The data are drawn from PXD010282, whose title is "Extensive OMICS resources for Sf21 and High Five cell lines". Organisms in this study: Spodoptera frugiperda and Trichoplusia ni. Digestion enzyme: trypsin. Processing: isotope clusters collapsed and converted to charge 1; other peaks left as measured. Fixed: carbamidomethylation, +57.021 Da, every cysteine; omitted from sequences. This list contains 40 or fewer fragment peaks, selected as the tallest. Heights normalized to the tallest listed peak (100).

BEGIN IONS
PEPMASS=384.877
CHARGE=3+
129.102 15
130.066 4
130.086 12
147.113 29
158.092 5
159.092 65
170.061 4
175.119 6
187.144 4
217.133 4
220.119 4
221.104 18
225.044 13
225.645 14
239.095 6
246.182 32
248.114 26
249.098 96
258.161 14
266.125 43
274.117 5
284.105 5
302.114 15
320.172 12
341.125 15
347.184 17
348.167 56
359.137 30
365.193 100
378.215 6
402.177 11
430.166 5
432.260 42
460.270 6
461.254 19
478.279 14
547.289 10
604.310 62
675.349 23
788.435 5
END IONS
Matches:
#1 QHVLAGDWVK: 99%
Formula: C53H81N15O14 | Share of listed intensity explained: 83% | Backbone bonds with an ion: 8 of 9 | Order not fixed by the main ion series: Q1-H2
Labelled peaks: {"147.113": "y1", "246.182": "y2", "432.260": "y3", "547.289": "y4", "604.310": "y5", "675.349": "y6", "788.435": "y7", "266.125": "b2", "365.193": "b3", "478.279": "b4", "129.102": "y1-H2O", "130.086": "y1-NH3", "248.114": "b2-H2O", "249.098": "b2-NH3", "347.184": "b3-H2O", "348.167": "b3-NH3", "460.270": "b4-H2O", "461.254": "b4-NH3", "274.117": "DW-CO internal", "302.114": "DW internal", "359.137": "GDW internal", "159.092": "Imm-W"}